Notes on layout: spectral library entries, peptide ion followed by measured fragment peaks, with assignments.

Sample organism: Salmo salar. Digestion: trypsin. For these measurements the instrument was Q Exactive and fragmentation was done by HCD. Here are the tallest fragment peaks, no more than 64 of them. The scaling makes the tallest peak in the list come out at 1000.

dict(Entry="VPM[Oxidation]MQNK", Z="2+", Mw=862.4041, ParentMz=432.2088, msms={101.072: (80, "immonium Q"), 102.055: 39, 110.071: 347, 120.081: 127, 129.066: 122, 129.102: (517, "y1-H2O"), 130.087: (167, "y1-NH3"), 132.543: 41, 133.043: 56, 136.076: 48, 140.033: 49, 147.112: (314, "y1"), 153.103: 50, 157.096: 52, 158.093: 56, 169.133: (70, "a2"), 171.113: 46, 173.129: 513, 175.119: 96, 181.097: 72, 197.129: (72, "b2"), 200.913: 44, 201.123: 106, 208.952: 219, 209.093: 85, 210.950: 226, 213.088: 52, 226.118: 81, 245.096: 180, 246.128: 93, 253.094: 49, 258.145: 68, 261.157: (141, "y2"), 271.179: 45, 272.070: 109, 279.497: 53, 301.141: 54, 302.136: 55, 334.152: (47, "y5 2+"), 334.696: 203, 337.162: 48, 342.162: 44, 342.689: 41, 345.980: 48, 350.676: (742, "y6-CH4SO 2+"), 356.644: 55, 371.137: 45, 374.160: (70, "y6-NH3 2+"), 377.203: 74, 382.675: (1000, "y6 2+"), 404.707: 52, 418.743: 54, 422.694: 54, 476.274: 55, 500.023: 47, 504.196: (91, "int. PM[Oxidation]MQ"), 520.254: (177, "y4"), 531.325: 119, 554.236: 49, 580.482: 44, 603.288: (168, "y5-CH4SO"), 667.285: (105, "y5"), 700.338: 121, 764.341: (95, "y6")})
Chance of being right: 95%

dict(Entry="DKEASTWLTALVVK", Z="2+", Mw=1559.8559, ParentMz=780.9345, msms={108.059: 35, 110.537: 35, 111.177: 44, 129.102: (1000, "y1-H2O"), 130.086: (198, "y1-NH3"), 147.113: (399, "y1"), 159.092: (104, "immonium W"), 159.141: 41, 173.092: (63, "int. TA"), 175.119: 78, 184.109: 55, 195.113: 102, 198.124: 64, 209.092: 265, 217.138: 77, 221.854: 48, 225.390: 44, 226.118: (670, "b2-H2O"), 227.103: (76, "b2-NH3"), 228.171: (63, "y2-H2O"), 240.134: 56, 244.129: (372, "b2"), 246.181: (374, "y2"), 268.130: 74, 286.141: 100, 286.175: (64, "int. LTA"), 312.160: 53, 338.137: 72, 345.248: (207, "y3"), 355.162: (265, "b3-H2O"), 357.175: 98, 373.172: (370, "b3"), 375.992: 44, 385.191: 49, 426.197: (76, "b4-H2O"), 444.211: (147, "b4"), 458.336: (97, "y4"), 514.477: 46, 529.367: (80, "y5"), 630.415: (187, "y6"), 738.381: 54, 743.502: (146, "y7"), 771.927: (90, "p-H2O 2+"), 845.475: 86, 929.589: (195, "y8"), 1030.614: (172, "y9"), 1031.654: 65, 1045.589: 67, 1103.536: (81, "b10"), 1104.525: 50, 1117.661: (213, "y10"), 1158.686: 61, 1188.702: (267, "y11"), 1216.606: (52, "b11"), 1317.745: (217, "y12"), 1318.725: 113})
Chance of being right: 99%

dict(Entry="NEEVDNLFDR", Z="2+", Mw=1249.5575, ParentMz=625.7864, msms={102.055: (281, "immonium E"), 104.053: 145, 120.081: (1000, "immonium F"), 129.066: 121, 129.102: 280, 130.086: 302, 133.043: 109, 136.076: 892, 147.113: 635, 155.118: 350, 157.061: 108, 157.133: 135, 171.076: 186, 171.113: 110, 173.129: 249, 175.119: (688, "y1"), 181.061: 186, 185.056: 173, 185.128: 158, 185.165: 363, 187.144: 292, 199.071: 308, 201.123: 190, 203.121: 335, 213.160: 124, 215.139: 110, 216.098: (605, "a2"), 226.082: (393, "b2-H2O"), 227.065: (200, "b2-NH3"), 235.107: 128, 239.095: 119, 244.093: (765, "b2"), 248.070: 113, 249.159: 458, 253.640: 159, 277.154: 126, 290.145: (157, "y2"), 301.070: 437, 317.217: 140, 321.131: 843, 327.140: 554, 327.177: 187, 331.234: 133, 339.082: 102, 356.107: (127, "b3-NH3"), 373.136: (449, "b3"), 437.214: (185, "y3"), 457.206: 107, 457.711: 119, 473.212: 114, 506.272: 129, 534.302: 143, 550.295: (111, "y4"), 664.339: (284, "y5"), 716.339: 140, 732.403: 161, 777.272: 105, 779.369: (527, "y6"), 811.372: 147, 859.403: 142, 878.432: (443, "y7"), 974.422: 133, 1007.483: (378, "y8"), 1008.471: 125})
Chance of being right: 99%

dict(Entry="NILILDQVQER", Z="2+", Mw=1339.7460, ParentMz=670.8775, msms={101.071: (31, "immonium Q"), 104.053: 37, 110.072: 126, 119.050: 21, 120.081: 86, 129.102: 105, 130.065: 30, 130.086: 57, 132.081: 28, 133.044: 20, 136.076: 110, 141.102: 67, 143.118: 93, 147.113: 74, 155.118: 112, 158.093: (24, "y1-NH3"), 159.078: 21, 159.091: 169, 170.060: 21, 175.119: (148, "y1"), 183.113: 109, 183.149: 25, 195.088: 69, 199.181: (167, "int. IL-CO"), 200.139: (1000, "a2"), 200.167: 21, 201.124: 28, 211.143: 23, 226.119: 22, 227.175: (102, "int. IL"), 228.134: (657, "b2"), 282.181: 27, 287.133: (21, "y2-NH3"), 304.162: (31, "y2"), 313.224: (34, "a3"), 319.172: 19, 323.209: (22, "b3-H2O"), 324.191: (38, "b3-NH3"), 333.193: 38, 340.260: (28, "int. ILI"), 341.219: (437, "b3"), 357.180: (27, "int. LDQ"), 362.024: 30, 415.193: (22, "y3-NH3"), 432.221: (69, "y3"), 447.238: 36, 454.303: (43, "b4"), 526.188: 29, 531.285: (31, "y4"), 578.274: 39, 583.207: 24, 624.317: 19, 642.327: (24, "y5-NH3"), 643.317: 29, 659.345: (225, "y5"), 714.247: 35, 764.355: 27, 774.375: (231, "y6"), 789.335: 45, 871.436: 20, 887.458: (453, "y7"), 1000.358: 21, 1000.543: (281, "y8"), 1113.626: (248, "y9")})
Chance of being right: 99%

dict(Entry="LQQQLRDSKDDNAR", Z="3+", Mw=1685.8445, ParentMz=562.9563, msms={101.072: (205, "immonium Q"), 106.647: 126, 110.072: 154, 122.768: 130, 129.103: 1000, 131.119: 606, 136.076: 320, 144.066: 327, 147.113: 225, 175.088: 142, 175.120: (482, "y1"), 183.114: 205, 189.088: 276, 207.033: 139, 225.125: (220, "b2-NH3"), 235.145: 187, 240.100: 148, 242.151: (288, "b2"), 285.106: 409, 304.133: 271, 360.200: (370, "y3"), 379.201: 191, 400.234: 697, 403.196: (461, "y7 2+"), 475.230: (202, "y4"), 511.269: 416, 513.915: 164, 519.587: 330, 551.276: 278, 554.735: 457, 580.929: 411, 590.251: (255, "y5"), 591.238: 179, 714.852: (333, "y12-NH3 2+"), 715.343: 306, 723.360: (930, "y12 2+"), 778.874: (214, "y13-NH3 2+"), 787.390: (287, "y13 2+"), 787.876: 187, 805.382: (609, "y7"), 882.480: (226, "b7")})
Chance of being right: 98%